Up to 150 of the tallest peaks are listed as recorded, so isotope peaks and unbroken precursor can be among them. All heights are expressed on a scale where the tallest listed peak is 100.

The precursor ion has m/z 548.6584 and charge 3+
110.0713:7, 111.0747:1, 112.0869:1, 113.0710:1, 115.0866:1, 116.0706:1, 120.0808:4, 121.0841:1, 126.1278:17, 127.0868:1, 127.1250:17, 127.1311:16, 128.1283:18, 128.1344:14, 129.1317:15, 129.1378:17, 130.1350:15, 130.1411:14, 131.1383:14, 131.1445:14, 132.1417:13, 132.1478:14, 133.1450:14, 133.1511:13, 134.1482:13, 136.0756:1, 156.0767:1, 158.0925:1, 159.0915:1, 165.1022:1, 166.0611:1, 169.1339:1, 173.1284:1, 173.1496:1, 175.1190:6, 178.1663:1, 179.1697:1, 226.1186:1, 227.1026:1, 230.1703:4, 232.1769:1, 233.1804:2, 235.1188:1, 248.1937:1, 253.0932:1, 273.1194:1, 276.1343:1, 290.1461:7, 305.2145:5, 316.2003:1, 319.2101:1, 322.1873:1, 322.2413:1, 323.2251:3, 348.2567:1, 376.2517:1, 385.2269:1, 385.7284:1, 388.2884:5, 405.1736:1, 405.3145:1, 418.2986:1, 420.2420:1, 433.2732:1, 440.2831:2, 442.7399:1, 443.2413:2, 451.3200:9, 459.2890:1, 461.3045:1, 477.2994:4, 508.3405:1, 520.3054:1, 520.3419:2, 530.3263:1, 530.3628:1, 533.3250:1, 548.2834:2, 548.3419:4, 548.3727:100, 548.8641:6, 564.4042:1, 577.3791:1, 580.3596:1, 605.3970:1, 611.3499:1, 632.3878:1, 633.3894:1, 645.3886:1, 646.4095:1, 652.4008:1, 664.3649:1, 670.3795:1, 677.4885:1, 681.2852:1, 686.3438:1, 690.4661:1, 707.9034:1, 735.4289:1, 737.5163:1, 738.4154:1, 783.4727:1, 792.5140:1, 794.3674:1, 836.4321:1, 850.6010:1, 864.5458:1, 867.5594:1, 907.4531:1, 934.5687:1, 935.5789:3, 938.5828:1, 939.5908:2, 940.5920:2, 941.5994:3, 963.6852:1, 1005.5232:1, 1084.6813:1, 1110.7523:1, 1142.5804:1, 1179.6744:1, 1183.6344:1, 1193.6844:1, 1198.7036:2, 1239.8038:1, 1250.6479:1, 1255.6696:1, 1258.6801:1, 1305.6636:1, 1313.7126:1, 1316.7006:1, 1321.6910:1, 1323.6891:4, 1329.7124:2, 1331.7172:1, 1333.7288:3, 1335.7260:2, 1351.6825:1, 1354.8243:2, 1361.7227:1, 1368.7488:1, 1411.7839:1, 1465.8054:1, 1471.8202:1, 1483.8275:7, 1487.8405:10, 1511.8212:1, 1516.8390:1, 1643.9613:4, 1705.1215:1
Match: (+304.21)-K(+304.21)IIFEDDR (99%)
Calculated mass: 1642.9540 Da
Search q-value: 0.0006
Protein: Adenosine 5'-monophosphoramidase HINT1 (Hint1, P62959)
Protein's organism: Rattus norvegicus
Observed mass: 1642.953 Da
Cleavage: one end was not made by the enzyme
Ion assignments: 112.0869 [immonium R-NH3] | 120.0808 [immonium F] | 121.0841 [immonium F iso1] | 126.1278 [reporter] | 127.1250 [reporter] | 127.1311 [reporter] | 128.1283 [reporter] | 128.1344 [reporter] | 129.1317 [reporter] | 129.1378 [reporter] | 130.1350 [reporter] | 130.1411 [reporter] | 131.1383 [reporter] | 131.1445 [reporter] | 132.1417 [reporter] | 132.1478 [reporter] | 133.1450 [reporter] | 133.1511 [reporter] | 134.1482 [reporter] | 158.0925 [y1-NH3] | 175.1190 [y1] | 273.1194 [y2-NH3] | 290.1461 [y2] | 305.2145 [intact tag] | 405.1736 [y3] | 681.2852 [y5] | 735.4289 [b7 2+] | 737.5163 [b1] | 794.3674 [y6] | 850.6010 [b2] | 907.4531 [y7] | 963.6852 [b3] | 1110.7523 [b4] | 1239.8038 [b5] | 1354.8243 [b6] | 1643.9613 [p]

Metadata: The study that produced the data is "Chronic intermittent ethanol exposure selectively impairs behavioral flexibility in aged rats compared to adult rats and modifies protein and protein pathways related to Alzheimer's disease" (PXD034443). Material from Rattus norvegicus was analysed. Recorded for this sample: material: hippocampus; time: young adult (8 weeks old at start); tmt mix: ethanol gavage and water gavage rats; fraction: 6. Enzyme: trypsin. Data were collected on Q Exactive HF.